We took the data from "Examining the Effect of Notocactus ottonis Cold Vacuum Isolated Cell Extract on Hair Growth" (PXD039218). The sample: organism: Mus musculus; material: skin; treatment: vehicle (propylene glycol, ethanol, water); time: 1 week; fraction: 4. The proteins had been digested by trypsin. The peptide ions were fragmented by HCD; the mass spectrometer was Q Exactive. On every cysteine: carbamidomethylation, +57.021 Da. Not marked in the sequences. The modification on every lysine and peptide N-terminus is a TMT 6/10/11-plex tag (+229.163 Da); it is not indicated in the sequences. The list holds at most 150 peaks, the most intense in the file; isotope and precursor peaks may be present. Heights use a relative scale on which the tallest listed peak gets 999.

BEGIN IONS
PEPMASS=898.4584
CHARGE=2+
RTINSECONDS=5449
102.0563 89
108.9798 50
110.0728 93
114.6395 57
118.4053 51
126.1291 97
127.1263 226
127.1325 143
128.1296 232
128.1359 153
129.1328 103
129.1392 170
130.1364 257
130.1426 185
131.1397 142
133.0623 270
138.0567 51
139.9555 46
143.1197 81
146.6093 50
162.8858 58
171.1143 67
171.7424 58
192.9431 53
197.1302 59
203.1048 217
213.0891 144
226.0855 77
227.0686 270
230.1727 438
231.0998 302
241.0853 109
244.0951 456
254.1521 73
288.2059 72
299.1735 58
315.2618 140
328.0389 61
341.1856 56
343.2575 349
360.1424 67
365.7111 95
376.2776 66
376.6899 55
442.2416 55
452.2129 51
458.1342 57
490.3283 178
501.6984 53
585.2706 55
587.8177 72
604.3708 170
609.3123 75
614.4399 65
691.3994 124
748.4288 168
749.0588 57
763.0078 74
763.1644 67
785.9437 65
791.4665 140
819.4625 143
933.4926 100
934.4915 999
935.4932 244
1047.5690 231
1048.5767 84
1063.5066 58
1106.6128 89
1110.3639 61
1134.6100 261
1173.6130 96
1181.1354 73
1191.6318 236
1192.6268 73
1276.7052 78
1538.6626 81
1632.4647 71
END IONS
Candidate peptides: {"IFNSGADLSGITEEN": "99%"}
Calculated mass: 1794.8839 Da | Precursor error: +10.2 ppm | Explained intensity: 72% | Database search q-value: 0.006 | Protein: Alpha-1-antitrypsin 1-5 (Serpina1e, Q00898)
Assignments: 102.0563 -> imm. E; 126.1291 -> reporter; 127.1263 -> reporter; 127.1325 -> reporter; 128.1296 -> reporter; 128.1359 -> reporter; 129.1328 -> reporter; 129.1392 -> reporter; 130.1364 -> reporter; 130.1426 -> reporter; 131.1397 -> reporter; 133.0623 -> y1; 143.1197 -> internal GI-28; 171.1143 -> internal GI; 203.1048 -> internal TE-28; 213.0891 -> internal TE-18; 230.1727 -> whole tag; 231.0998 -> internal TE; 244.0951 -> y2-18; 315.2618 -> a1; 343.2575 -> b1; 360.1424 -> internal TEE; 490.3283 -> b2; 604.3708 -> b3; 691.3994 -> b4; 748.4288 -> b5; 791.4665 -> a6; 819.4625 -> b6; 934.4915 -> b7; 935.4932 -> b7 iso1; 1047.5690 -> b8; 1048.5767 -> b8 iso1; 1106.6128 -> a9; 1134.6100 -> b9; 1173.6130 -> b10-18; 1191.6318 -> b10; 1192.6268 -> b10 iso1